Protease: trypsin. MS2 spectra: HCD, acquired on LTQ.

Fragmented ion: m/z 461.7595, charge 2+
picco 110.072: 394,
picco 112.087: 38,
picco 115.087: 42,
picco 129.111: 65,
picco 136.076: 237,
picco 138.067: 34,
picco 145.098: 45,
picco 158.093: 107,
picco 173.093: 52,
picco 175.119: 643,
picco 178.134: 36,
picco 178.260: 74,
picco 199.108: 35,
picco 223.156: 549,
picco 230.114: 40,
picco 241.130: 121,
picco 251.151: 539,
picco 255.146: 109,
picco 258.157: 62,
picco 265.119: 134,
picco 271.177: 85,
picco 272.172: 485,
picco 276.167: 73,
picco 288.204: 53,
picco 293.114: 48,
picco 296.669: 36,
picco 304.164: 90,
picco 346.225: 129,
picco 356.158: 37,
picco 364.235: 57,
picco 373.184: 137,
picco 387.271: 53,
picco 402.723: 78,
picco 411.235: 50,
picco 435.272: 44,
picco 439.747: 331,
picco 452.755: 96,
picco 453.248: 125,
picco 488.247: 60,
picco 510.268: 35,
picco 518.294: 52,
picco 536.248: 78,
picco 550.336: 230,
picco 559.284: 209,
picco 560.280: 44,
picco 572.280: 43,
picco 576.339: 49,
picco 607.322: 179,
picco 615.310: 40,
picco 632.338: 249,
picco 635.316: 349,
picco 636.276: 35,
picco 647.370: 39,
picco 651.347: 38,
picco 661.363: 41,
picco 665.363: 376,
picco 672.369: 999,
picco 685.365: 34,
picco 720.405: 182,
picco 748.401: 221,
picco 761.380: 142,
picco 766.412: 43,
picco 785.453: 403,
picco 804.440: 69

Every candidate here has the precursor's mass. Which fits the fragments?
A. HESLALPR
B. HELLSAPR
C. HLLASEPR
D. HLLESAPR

Option C, HLLASEPR. Matches (b and y ions) = 5 for A, 5 for B, 11 for C and 9 for D.

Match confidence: highly likely, 95%
Identified fragments: y6 = 672.369, y1 = 175.119, a2 = 223.156, b2 = 251.151, y2 = 272.172, y7 = 785.453, H immonium = 110.072, b7 = 748.401, y5 = 559.284, a7 = 720.405, b3-H2O = 346.225, precursor-NH3++ = 453.248, y2-NH3 = 255.146, y1-NH3 = 158.093, precursor-H2O++ = 452.755, y4 = 488.247, b3 = 364.235, b4 = 435.272, b6 = 651.347, R-NH3 immonium = 112.087
Probable co-eluting peptide: TRDYVIR (2+), giving b2 = 258.157, y2 = 288.204, b3 = 373.184, y3 = 387.271, b4 = 536.248, y4 = 550.336, b5 = 635.316, y5 = 665.363